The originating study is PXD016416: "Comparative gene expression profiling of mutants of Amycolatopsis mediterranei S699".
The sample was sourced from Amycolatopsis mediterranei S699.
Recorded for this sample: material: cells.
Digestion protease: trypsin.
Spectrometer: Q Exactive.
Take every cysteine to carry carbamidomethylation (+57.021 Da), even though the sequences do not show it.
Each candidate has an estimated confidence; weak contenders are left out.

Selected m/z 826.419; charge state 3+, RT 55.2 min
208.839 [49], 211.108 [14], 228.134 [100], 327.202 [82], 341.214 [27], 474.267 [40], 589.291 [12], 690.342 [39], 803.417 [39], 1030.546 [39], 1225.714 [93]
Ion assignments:
211.108	b2-NH3
228.134	b2
327.202	int. VNL
341.214	b3
474.267	y4
589.291	y5
690.342	y6
803.417	y7
1030.546	y9
Rank 1: VQLVGDDVFCTNVNLLTDGIER
Chance of being right: 0.90
Formula: C106H173N29O37S | Explained intensity: 73% | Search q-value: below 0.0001 | From protein: Enolase (eno, A0A9R0P5Q3) | Observed mass: 2476.235 Da